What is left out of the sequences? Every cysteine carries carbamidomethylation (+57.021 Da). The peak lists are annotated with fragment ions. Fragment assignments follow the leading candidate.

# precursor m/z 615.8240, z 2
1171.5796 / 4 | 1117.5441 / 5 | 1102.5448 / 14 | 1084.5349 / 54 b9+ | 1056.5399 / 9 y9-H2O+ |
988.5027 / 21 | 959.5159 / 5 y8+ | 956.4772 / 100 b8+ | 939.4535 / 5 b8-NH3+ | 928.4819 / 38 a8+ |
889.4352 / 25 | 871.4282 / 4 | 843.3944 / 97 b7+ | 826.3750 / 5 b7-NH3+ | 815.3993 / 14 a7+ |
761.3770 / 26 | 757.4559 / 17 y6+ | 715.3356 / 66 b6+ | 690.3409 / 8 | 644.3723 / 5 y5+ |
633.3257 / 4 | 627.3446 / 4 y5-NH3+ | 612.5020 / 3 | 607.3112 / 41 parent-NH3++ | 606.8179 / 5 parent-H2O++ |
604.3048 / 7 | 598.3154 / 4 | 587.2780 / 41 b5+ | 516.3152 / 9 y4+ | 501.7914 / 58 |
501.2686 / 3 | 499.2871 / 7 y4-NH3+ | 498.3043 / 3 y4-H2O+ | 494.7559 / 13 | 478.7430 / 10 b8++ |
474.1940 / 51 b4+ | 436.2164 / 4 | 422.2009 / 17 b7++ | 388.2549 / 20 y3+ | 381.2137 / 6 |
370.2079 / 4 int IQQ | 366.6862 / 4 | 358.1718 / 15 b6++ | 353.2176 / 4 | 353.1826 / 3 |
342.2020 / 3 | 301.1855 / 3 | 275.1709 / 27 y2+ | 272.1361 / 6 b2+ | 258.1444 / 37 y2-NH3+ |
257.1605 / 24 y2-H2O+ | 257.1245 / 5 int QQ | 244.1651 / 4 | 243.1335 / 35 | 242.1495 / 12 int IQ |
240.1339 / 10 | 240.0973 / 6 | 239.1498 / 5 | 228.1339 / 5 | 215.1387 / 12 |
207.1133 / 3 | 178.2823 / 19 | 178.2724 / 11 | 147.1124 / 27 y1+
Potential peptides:
- RDSDIQQLQK - 99%
Elemental formula: C50H87N17O19; Precursor mass error: -2.4 ppm; Backbone bonds with an ion: 7 of 9; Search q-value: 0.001; Measured neutral mass: 1229.633 Da; Order not fixed by the main ion series: R1-D2, S3-D4

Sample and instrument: Species listed for the study: Homo sapiens and Mus musculus. Sample details: genotype: JMJD5 wild type. Digest: trypsin. MS/MS on Orbitrap Fusion Lumos, fragmentation by HCD.